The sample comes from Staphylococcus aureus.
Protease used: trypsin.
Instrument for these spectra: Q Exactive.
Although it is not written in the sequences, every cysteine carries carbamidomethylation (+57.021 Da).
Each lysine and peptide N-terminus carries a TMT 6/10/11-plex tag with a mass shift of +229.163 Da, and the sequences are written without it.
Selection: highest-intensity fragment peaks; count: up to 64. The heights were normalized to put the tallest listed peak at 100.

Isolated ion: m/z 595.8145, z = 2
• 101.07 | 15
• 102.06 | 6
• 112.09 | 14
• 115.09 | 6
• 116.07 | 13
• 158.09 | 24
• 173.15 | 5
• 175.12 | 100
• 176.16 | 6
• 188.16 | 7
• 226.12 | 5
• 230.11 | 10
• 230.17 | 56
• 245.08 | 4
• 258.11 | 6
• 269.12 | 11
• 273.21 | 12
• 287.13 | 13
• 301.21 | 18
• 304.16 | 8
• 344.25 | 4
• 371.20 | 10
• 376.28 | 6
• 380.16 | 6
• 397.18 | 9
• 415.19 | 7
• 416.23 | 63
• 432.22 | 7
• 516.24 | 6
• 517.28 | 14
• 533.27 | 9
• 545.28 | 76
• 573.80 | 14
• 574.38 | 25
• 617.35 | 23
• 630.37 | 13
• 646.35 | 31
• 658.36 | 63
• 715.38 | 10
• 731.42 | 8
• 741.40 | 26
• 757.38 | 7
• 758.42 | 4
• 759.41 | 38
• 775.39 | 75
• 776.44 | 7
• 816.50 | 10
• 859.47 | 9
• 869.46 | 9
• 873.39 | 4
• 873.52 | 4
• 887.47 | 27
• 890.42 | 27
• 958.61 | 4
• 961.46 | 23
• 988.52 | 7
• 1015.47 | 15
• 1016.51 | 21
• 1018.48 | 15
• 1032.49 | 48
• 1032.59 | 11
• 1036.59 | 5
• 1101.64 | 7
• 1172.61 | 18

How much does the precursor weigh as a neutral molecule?
By the relation M = (m/z − 1.00728) × 2, M is 1189.614 Da.

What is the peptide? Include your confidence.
{"ADELTQER": "99%"}

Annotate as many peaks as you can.
  175.12 y_1
  545.28 b_3
  775.39 y_6
  416.23 b_2
  658.36 b_4
  230.17 intact tag
  759.41 b_5
  646.35 y_5
  887.47 b_6
  890.42 y_7
  741.40 b_5-H2O
  158.09 y_1-NH3
  1016.51 b_7
  301.21 b_1
  101.07 imm. Q
  517.28 a_3
  112.09 imm. R-NH3
  630.37 a_4
  287.13 y_2-NH3
  273.21 a_1
  230.11 int TQ
  859.47 a_6
  869.46 b_6-H2O
  533.27 y_4
  731.42 a_5
  304.16 y_2
  757.38 y_6-H2O
  415.19 y_3-NH3
  432.22 y_3
  988.52 a_7
  102.06 imm. E
  516.24 y_4-NH3
  258.11 int QE
  245.08 int DE
  873.39 y_7-NH3

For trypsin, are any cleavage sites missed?
Missed cleavages: none.

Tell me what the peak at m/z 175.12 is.
m/z 175.12 is labelled y_1, which refers to the last residue (R), charge 1+.

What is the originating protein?
Nucleoid-associated protein SAV0479 (SAV0479, P67262), residues 85 to 92.

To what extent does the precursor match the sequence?
The error is +0.2 ppm, given a calculated m/z of 595.8144.